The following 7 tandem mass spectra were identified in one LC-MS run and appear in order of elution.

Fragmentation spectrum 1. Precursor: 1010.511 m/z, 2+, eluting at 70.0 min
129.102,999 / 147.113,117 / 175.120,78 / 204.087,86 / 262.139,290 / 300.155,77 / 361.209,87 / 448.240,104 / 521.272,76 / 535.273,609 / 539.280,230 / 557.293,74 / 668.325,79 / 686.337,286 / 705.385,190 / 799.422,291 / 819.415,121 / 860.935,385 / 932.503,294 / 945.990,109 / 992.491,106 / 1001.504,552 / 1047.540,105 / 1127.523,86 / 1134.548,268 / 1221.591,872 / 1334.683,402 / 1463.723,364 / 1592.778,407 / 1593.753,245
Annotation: 129.102 -> y1-H2O; 1221.591 -> y12; 535.273 -> y5; 1001.504 -> prec-H2O 2+; 1592.778 -> y15; 1334.683 -> y13; 860.935 -> y16 2+; 1463.723 -> y14; 932.503 -> y9; 799.422 -> b7; 262.139 -> y2; 686.337 -> b6; 539.280 -> b5-H2O; 705.385 -> y7; 819.415 -> y8; 147.113 -> y1; 945.990 -> y18 2+; 1047.540 -> y10; 448.240 -> y4; 361.209 -> y3; 668.325 -> b6-H2O; 300.155 -> b3; 557.293 -> b5
Likeliest peptide: EGLKEEISSDINGISSVDK
Estimated confidence: 0.99
Alternative assignments: none
Mods: none; Molecular formula: C84H142N22O35; Bond coverage: 15 of 18; Protein match: 6-phosphogluconate dehydrogenase, decarboxylating (LOC101263001, A0A3Q7JBP6); Measured neutral mass: 2019.007 Da

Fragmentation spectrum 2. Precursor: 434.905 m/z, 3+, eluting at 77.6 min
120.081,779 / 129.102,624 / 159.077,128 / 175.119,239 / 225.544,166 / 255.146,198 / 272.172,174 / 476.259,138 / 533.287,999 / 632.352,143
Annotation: 533.287 -> y5; 120.081 -> immonium F; 129.102 -> a2; 175.119 -> y1; 255.146 -> y2-NH3; 272.172 -> y2; 632.352 -> y6; 476.259 -> y4
Likeliest peptide: GVNVAVMVGGFPR
Estimated confidence: 0.90
Alternative assignments: none
Mods: none; Molecular formula: C58H95N17O15S; Bond coverage: 5 of 12; Measured neutral mass: 1301.693 Da

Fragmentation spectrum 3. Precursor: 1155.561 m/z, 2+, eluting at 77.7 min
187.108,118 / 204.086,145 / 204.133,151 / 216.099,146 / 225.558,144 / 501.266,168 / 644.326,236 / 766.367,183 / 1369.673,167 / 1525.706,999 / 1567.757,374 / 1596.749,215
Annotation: 1525.706 -> y13; 1596.749 -> y14; 766.367 -> y7; 501.266 -> b5; 204.133 -> y2; 216.099 -> internal TN; 187.108 -> b2
Likeliest peptide: SVTNVNVAPSNWQFGQTFEGK
Estimated confidence: 0.90
Alternative assignments: none
Mods: none; Molecular formula: C103H152N28O33; Bond coverage: 6 of 20; Protein match: Expansin (EXPA4, Q9ZP32); Measured neutral mass: 2309.107 Da

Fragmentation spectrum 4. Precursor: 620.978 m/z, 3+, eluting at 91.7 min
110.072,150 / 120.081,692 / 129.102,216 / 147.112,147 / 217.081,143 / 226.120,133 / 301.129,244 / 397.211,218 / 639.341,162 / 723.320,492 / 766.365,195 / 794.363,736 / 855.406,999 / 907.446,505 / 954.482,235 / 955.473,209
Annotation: 855.406 -> y7; 794.363 -> b7; 120.081 -> immonium F; 907.446 -> b8; 723.320 -> b6; 301.129 -> b2; 954.482 -> y8; 397.211 -> y3; 129.102 -> y1-H2O; 766.365 -> a7; 639.341 -> y5; 110.072 -> immonium H; 147.112 -> y1; 217.081 -> internal SE
Likeliest peptide: HYFAFGALVSEELSYK
Estimated confidence: 0.99
Alternative assignments: none
Mods: none; Molecular formula: C89H125N19O25; Bond coverage: 8 of 15; Measured neutral mass: 1859.912 Da

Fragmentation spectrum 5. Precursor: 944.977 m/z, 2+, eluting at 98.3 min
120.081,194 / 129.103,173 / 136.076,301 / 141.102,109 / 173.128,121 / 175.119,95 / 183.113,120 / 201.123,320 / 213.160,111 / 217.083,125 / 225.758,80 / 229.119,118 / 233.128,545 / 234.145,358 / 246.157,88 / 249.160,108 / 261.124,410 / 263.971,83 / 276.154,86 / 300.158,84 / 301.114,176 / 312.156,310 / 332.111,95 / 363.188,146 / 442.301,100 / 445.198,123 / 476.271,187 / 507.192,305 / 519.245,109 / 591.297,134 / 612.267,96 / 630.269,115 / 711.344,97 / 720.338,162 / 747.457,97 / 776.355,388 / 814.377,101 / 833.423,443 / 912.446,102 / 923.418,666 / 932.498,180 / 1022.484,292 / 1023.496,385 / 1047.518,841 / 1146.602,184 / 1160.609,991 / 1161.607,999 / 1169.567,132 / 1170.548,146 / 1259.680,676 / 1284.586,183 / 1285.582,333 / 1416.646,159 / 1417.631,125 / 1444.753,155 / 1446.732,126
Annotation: 1161.607 -> y10 isotope; 1160.609 -> y10; 1047.518 -> y9; 1259.680 -> y11; 833.423 -> y7; 234.145 -> y2; 201.123 -> b2; 312.156 -> b3-H2O; 476.271 -> y4; 932.498 -> y8; 301.114 -> internal DGQ; 129.103 -> y1-H2O; 720.338 -> y6; 1444.753 -> y13; 363.188 -> y3; 591.297 -> y5; 217.083 -> internal SE; 445.198 -> b4; 173.128 -> a2; 183.113 -> b2-H2O; 229.119 -> internal LD; 630.269 -> b6; 612.267 -> b6-H2O; 332.111 -> internal SED
Likeliest peptide: LSEDGQVLDVLEDLESK
Estimated confidence: 0.99
Alternative assignments: none
Mods: none; Molecular formula: C80H133N19O33; Bond coverage: 12 of 16; Protein match: Strictosidine synthase conserved region domain-containing protein (LOC101244135, A0A3Q7JF46); Measured neutral mass: 1887.939 Da
Probably mixed in: VLPYMDFVFGNETEAR (2+), giving 175.119 -> y1; 213.160 -> b2; 246.157 -> y2; 776.355 -> y7; 923.418 -> y8; 1022.484 -> y9; 1169.567 -> b10; 1284.586 -> y11

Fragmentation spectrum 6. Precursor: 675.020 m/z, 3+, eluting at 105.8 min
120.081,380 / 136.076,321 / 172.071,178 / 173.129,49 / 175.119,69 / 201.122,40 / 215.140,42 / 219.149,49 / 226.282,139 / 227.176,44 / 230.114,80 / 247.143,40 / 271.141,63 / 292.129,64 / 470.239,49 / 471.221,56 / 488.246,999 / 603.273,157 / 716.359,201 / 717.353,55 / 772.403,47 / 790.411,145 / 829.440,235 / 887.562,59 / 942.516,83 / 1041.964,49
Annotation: 488.246 -> y4; 120.081 -> immonium F; 136.076 -> immonium Y; 829.440 -> y7; 716.359 -> y6; 603.273 -> y5; 790.411 -> b7; 942.516 -> y8; 230.114 -> b2; 175.119 -> y1; 292.129 -> internal YQ; 471.221 -> y4-NH3; 470.239 -> y4-H2O; 772.403 -> b7-H2O; 227.176 -> internal LL
Likeliest peptide: TQFNSVLYQLLLDPSER
Estimated confidence: 0.99
Alternative assignments: none
Mods: none; Molecular formula: C91H143N23O29; Bond coverage: 8 of 16; Protein match: SH3 domain-containing protein (LOC101261231, A0A3Q7HC82); Measured neutral mass: 2022.038 Da

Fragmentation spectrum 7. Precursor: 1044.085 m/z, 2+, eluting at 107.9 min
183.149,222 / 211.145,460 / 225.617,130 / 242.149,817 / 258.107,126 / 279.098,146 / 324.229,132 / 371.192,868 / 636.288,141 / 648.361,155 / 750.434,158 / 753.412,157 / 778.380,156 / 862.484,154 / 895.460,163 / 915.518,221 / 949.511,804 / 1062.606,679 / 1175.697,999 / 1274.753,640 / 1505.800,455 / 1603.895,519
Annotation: 1175.697 -> y11; 371.192 -> b3; 242.149 -> b2; 949.511 -> y9; 1062.606 -> y10; 1274.753 -> y12; 1603.895 -> y15; 895.460 -> b8-NH3; 648.361 -> y6; 862.484 -> y8; 258.107 -> internal QE
Likeliest peptide: LQELNNTVIISTLTDALTK
Estimated confidence: 0.99
Alternative assignments: none
Mods: none; Molecular formula: C91H159N23O32; Bond coverage: 9 of 18; Protein match: E1 ubiquitin-activating enzyme (LOC101253520, A0A3Q7I083); Measured neutral mass: 2086.155 Da

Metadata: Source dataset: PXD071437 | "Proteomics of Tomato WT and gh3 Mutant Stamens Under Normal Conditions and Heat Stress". Source species: Solanum lycopersicum. Recorded for this sample: strain: Micro-Tom; material: stamens from 10 mm floral buds. The sample was digested using trypsin. Acquired on Q Exactive.